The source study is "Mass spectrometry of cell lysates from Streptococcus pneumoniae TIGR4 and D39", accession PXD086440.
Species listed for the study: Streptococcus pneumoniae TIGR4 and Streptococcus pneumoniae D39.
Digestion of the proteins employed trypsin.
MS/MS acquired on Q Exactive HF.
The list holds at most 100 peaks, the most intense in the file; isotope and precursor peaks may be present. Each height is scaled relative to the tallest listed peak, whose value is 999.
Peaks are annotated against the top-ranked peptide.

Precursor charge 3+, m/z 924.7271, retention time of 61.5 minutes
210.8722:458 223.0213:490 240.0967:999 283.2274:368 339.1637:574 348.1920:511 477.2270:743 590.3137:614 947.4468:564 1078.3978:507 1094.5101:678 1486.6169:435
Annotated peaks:
- b2-H2O, 240.0967
- b3-H2O, 339.1637
- y3, 348.1920
- y4, 477.2270
- y5, 590.3137
- y8, 947.4468
- b9-H2O, 1078.3978
- y9, 1094.5101
ID: EQVEDQDHDFYGSQFDNQIENSK, about even